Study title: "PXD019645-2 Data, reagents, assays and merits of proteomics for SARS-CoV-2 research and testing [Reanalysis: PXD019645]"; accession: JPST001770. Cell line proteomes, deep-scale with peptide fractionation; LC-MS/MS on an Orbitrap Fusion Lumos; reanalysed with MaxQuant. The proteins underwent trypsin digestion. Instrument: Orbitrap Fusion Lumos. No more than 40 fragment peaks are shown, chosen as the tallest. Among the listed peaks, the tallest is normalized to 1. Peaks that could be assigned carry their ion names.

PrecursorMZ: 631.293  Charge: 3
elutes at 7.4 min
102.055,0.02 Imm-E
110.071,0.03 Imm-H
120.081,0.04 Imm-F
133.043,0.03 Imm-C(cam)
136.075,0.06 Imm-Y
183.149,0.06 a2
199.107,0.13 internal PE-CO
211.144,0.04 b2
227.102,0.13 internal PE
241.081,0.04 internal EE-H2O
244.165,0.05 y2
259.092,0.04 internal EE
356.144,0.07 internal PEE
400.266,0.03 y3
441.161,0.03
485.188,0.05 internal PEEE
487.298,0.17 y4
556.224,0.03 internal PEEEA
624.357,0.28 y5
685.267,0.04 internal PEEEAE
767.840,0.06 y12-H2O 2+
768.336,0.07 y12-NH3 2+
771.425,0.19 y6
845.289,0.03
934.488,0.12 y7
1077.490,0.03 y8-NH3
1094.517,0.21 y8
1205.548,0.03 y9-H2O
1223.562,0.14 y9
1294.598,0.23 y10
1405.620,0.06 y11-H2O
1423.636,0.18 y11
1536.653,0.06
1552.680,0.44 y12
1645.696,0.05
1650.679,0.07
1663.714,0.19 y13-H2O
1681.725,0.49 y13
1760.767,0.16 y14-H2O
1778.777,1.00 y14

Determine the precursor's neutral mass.
Applying (m/z − 1.00728) × 3 yields 1890.857 Da.

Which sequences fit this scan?
LPEEEAEC[+57.0215]YFHSRPK
Confidence: confident, 99%

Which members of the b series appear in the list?
b2.